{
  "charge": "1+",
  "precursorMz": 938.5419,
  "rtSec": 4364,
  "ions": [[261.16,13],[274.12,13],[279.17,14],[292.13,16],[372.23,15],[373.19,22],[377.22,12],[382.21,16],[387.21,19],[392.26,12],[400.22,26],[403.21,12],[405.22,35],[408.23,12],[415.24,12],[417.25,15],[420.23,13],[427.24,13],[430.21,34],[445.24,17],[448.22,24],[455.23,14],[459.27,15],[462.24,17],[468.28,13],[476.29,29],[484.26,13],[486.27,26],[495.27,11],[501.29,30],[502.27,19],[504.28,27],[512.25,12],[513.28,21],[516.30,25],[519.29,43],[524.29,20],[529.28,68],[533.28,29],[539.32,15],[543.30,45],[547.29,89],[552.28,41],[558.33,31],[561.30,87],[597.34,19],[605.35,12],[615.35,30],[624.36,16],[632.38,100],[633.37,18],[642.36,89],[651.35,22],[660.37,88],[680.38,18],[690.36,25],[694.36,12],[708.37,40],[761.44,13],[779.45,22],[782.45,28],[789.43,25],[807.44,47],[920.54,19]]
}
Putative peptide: GVVGSFLFI
Confidence: 60%
Runners-up: LAGGTFLFI [40%]
Precursor neutral mass: 937.535 Da
Labelled peaks (first sequence):
y2	279.17
y3	392.26
y4	539.32
y7	782.45
b5	400.22
b6	547.29
b7	660.37
b8	807.44
y2-H2O	261.16
b5-H2O	382.21
b6-H2O	529.28
b7-H2O	642.36
b8-H2O	789.43
a5	372.23
a6	519.29
a7	632.38
a8	779.45
parent-H2O	920.54
internal GSF-H2O	274.12
internal GSF	292.13
internal GSFL	405.22
internal FLF	408.23
internal SFLF	495.27
a7 M+1	633.37

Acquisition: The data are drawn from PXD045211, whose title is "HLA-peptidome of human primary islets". The sample material stems from Homo sapiens. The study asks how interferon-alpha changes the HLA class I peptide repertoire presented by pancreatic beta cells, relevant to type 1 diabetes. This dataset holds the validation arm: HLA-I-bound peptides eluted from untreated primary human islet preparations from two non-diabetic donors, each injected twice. The sample: material: pancreatic islets; clinical group: non-diabetic donor; treatment: none (untreated); extract: HLA class I-bound peptides (W6/32 immunoprecipitation). Measurement was carried out with no protease digestion. The instrument in this experiment was timsTOF SCP.